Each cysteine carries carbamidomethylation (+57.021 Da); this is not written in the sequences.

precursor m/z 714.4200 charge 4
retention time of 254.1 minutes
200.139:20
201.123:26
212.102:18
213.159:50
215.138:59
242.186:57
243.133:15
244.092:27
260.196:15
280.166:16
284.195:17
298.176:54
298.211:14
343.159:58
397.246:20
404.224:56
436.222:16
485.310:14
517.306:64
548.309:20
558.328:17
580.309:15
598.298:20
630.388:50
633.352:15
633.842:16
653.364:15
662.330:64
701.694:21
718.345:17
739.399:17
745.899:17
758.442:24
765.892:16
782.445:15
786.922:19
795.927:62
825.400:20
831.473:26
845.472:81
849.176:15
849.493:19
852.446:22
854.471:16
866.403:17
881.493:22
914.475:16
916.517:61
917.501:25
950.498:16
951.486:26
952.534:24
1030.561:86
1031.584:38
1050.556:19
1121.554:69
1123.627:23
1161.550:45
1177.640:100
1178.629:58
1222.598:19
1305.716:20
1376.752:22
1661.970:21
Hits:
#1 VLPSIVNEVLKSVVAKFNASQLITQR as its M+1 isotope (tentative, 50%)
#2 VLPSIVN[Deamidated]EVLKSVVAKFNASQLITQR (tentative, 40%)
The 1 Da shift has two readings: isotope or deamidation.
Precursor neutral mass: 2853.651 Da (M+1 peak)
Peak annotations for the leading candidate: b2 213.159, LPS-H2O internal 280.166, LPS internal 298.176, VNE internal 343.159, b4 397.246, y3 404.224, y4 517.306, y10-H2O++ 580.309, y5 630.388, y11++ 653.364, y6 758.442, y15++ 831.473, y7 845.472, y8 916.517, y9 1030.561, y10 1177.640, y11 1305.716, y12 1376.752

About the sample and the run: Sample from Homo sapiens. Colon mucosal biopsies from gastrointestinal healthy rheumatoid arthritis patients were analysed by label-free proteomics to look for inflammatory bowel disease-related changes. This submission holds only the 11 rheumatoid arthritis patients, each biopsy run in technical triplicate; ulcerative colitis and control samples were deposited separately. Conditions of this sample: material: colon mucosa biopsy; clinical group: rheumatoid arthritis, gastrointestinal healthy; method: label-free LC-MS/MS, Q Exactive Plus, positive DDA. enzyme=trypsin. MS2 fragmentation method: HCD.